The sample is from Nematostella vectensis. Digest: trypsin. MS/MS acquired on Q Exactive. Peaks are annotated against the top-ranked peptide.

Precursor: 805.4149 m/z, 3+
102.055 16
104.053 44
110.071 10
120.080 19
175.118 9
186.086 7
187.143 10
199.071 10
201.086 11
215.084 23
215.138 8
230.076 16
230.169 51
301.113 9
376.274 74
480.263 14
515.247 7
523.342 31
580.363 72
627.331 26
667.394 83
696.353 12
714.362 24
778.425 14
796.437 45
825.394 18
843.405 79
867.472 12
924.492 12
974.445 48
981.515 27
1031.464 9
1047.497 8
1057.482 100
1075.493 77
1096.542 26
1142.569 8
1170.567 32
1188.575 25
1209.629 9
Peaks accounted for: y1 at 376.27; y2 at 523.34; y3 at 580.36; y4 at 667.39; y5 at 796.44; y6 at 867.47; y7 at 924.49; y8 at 981.52; y9 at 1096.54; y10 at 1209.63; b2 at 480.26; b3 at 627.33; b4 at 714.36; b5 at 843.41; y5-H2O at 778.43; b4-H2O at 696.35; b5-H2O at 825.39; int. GGA at 186.09; int. TL-CO at 187.14; int. AE at 201.09; int. TL at 215.14; int. DGG at 230.08; int. DGGA at 301.11; Imm-E at 102.06; Imm-M at 104.05; Imm-F at 120.08; cleaved tag at 230.17
Candidate: [+229.1629]-SYFSEM[+15.9949]TLLDGGAESGFK[+229.1629] picked at isotope +1
Probability correct: 0.90
Mods: a TMT 6/10/11-plex tag on the N-terminus, oxidation on M6 and a TMT 6/10/11-plex tag on K18
Elemental formula: C102[13C]8H167N21[15N]2O35S
Monoisotopic mass: 2412.1925 Da
Share of listed intensity explained: 68%
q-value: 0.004
From protein: Gelsolin-like domain-containing protein (NEMVEDRAFT_v1g243391, A7S7K4)
Stretches of unproven order: S1-Y2, M6-L8